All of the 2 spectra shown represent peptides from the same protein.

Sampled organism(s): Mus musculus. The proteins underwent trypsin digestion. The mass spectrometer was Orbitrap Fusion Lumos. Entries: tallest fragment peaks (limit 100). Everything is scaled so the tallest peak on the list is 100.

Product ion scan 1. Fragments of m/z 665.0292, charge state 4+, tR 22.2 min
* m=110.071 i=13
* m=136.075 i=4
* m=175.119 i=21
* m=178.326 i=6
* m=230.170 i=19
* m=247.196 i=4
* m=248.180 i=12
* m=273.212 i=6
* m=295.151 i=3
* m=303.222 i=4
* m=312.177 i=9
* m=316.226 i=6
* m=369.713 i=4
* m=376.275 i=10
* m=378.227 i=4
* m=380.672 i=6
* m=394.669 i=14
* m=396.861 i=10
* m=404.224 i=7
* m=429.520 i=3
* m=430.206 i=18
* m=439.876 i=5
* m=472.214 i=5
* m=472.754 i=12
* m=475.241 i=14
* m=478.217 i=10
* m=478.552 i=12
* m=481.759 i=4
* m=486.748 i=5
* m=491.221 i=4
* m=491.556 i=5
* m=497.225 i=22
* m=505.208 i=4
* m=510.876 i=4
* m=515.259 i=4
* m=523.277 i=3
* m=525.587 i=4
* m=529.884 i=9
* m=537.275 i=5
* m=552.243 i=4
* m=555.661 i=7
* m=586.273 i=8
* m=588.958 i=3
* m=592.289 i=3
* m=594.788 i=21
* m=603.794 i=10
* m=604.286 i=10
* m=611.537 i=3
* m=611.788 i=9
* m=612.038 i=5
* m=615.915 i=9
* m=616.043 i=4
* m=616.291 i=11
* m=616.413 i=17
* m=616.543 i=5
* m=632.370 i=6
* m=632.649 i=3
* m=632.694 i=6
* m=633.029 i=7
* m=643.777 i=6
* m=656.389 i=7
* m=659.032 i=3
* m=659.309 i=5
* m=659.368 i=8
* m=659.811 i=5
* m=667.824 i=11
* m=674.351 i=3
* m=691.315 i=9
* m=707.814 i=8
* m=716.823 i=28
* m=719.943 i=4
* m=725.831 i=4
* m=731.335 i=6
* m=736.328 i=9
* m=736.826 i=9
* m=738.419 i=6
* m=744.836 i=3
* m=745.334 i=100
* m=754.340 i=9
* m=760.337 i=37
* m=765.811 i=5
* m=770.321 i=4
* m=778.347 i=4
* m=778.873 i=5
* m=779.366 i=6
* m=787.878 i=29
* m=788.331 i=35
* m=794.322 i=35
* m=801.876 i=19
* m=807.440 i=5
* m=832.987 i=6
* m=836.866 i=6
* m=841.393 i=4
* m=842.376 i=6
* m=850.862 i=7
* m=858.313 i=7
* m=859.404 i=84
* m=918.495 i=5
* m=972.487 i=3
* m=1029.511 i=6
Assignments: 175.12 is y1 | 312.18 is y2 | 475.24 is y3 | 604.29 is y4 | 691.32 is y5 | 858.31 is y6 | 738.42 is b4 | 369.71 is b4^2+ | 643.78 is b8^2+ | 429.52 is b8^3+ | 765.81 is b10^2+ | 510.88 is b10^3+ | 794.32 is b11^2+ | 529.88 is b11^3+ | 850.86 is b12^2+ | 295.15 is y2-17 | 586.27 is y4-18 | 760.34 is y6-98 | 380.67 is y6-98^2+ | 859.40 is y7-98 | 430.21 is y7-98^2+ | 972.49 is y8-98 | 486.75 is y8-98^2+ | 1029.51 is y9-98 | 515.26 is y9-98^2+ | 807.44 is b5-98 | 404.22 is b5-98^2+ | 472.75 is b6-98^2+ | 537.28 is b7-98^2+ | 594.79 is b8-98^2+ | 659.31 is b9-98^2+ | 716.82 is b10-98^2+ | 745.33 is b11-98^2+ | 801.88 is b12-98^2+ | 110.07 is H immonium | 136.08 is Y immonium | 230.17 is cleaved tag | 659.81 is b9-98^2+ 13C
Sequence: [TMT6plex]-QRSHS[Phospho]HEDEDGIVS[Phospho]SEYHR
Assignment confidence: 0.90
Alternative assignments: [TMT6plex]-QRSHS[Phospho]HEDEDGIVSS[Phospho]EYHR 0.05
Localization is not certain.

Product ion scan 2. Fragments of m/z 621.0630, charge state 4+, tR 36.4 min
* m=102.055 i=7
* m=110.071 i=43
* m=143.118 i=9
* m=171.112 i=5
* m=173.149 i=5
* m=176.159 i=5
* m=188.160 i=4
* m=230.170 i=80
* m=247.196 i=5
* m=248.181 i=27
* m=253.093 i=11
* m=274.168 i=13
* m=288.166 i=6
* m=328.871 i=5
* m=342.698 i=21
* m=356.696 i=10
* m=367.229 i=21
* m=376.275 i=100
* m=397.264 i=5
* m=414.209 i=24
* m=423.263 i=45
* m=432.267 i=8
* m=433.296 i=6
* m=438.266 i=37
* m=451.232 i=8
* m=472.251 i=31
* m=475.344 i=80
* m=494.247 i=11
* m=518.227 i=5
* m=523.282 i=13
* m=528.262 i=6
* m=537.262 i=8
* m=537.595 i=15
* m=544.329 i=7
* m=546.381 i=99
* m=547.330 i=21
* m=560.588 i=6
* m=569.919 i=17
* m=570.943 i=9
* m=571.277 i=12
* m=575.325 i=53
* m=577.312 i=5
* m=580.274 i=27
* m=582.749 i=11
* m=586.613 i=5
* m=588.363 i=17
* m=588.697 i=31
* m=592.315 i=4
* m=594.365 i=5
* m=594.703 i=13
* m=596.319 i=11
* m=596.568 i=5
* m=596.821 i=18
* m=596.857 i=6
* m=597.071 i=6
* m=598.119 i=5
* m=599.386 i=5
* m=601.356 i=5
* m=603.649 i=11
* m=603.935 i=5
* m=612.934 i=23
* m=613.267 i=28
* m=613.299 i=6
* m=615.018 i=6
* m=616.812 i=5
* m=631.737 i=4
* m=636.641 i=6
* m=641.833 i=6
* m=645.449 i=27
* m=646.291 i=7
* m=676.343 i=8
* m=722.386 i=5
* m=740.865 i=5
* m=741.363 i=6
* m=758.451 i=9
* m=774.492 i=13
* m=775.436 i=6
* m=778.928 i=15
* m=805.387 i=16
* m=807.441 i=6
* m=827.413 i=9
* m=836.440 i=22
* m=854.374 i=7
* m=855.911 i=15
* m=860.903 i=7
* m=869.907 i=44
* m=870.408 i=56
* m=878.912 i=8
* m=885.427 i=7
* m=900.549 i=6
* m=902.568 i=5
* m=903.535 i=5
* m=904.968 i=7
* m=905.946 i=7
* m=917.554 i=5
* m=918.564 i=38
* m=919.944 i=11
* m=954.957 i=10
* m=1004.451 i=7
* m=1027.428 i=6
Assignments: 376.28 is y1 | 475.34 is y2 | 546.38 is y3 | 645.45 is y4 | 774.49 is y5 | 903.54 is y6 | 885.43 is y13^2+ | 367.23 is b1 | 438.27 is b2 | 575.33 is b3 | 288.17 is b3^2+ | 356.70 is b4^2+ | 827.41 is b5 | 414.21 is b5^2+ | 577.31 is b8^2+ | 641.83 is b9^2+ | 854.37 is b12^2+ | 569.92 is b12^3+ | 612.93 is b13^3+ | 722.39 is y11-98^2+ | 778.93 is y12-98^2+ | 836.44 is y13-98^2+ | 904.97 is y14-98^2+ | 676.34 is b10-98^2+ | 740.87 is b11-98^2+ | 805.39 is b12-98^2+ | 869.91 is b13-98^2+ | 954.96 is b15-98^2+ | 547.33 is a3 | 596.57 is p-98^4+ | 616.81 is p-17^4+ | 143.12 is LG-28 internal | 171.11 is LG internal | 253.09 is HD internal | 102.06 is E immonium | 110.07 is H immonium | 230.17 is cleaved tag | 613.27 is b13^3+ 13C | 741.36 is b11-98^2+ 13C | 870.41 is b13-98^2+ 13C
Sequence: [TMT6plex]-HAHHDLGRES[Phospho]EEEVAVK[TMT6plex]
Assignment confidence: 0.99

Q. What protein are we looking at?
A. Histidine rich calcium binding protein (Hrc, G5E8J6).

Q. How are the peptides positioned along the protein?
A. QRSHSHEDEDGIVSSEYHR (137-155), HAHHDLGRESEEEVAVK (412-428).

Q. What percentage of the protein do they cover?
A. Residue count: 36 covered of 738 total (5%).